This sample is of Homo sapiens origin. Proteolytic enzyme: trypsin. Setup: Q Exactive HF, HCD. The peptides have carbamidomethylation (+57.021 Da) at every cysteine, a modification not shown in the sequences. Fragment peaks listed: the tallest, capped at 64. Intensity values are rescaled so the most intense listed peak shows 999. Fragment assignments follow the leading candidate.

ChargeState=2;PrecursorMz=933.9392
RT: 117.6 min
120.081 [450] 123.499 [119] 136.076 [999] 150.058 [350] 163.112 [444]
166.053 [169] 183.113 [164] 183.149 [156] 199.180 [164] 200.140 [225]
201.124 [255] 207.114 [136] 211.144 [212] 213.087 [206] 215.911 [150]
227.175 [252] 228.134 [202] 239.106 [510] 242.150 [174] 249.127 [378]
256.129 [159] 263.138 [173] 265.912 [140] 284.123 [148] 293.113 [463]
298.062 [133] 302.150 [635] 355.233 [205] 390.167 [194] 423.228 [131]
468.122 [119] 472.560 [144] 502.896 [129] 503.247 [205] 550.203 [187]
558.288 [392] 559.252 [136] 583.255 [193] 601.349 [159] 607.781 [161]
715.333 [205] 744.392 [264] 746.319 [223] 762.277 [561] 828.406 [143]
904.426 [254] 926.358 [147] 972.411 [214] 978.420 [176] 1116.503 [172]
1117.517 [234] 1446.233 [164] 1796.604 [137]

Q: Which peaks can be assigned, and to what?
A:
150.058,y1
249.127,y2
227.175,b2
355.233,b3
744.392,b6
904.426,b7
1116.503,b9
199.180,a2
390.167,int. PEY
503.247,int. PLYE
715.333,int. PDPLYE
762.277,int. PEYCPD
136.076,imm. Y

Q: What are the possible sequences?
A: LLQPEYCPDPLYEVM
Confidence: high
Next best: none

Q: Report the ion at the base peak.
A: Peak at m/z 136.076, assigned imm. Y: the immonium ion of tyrosine.

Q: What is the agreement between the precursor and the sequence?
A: Error in ppm: +3.2 (calculated m/z 933.9363).

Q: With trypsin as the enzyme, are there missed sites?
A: No, none.

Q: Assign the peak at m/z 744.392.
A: m/z 744.392: b6, the first 6 residues (LLQPEY), charge 1+.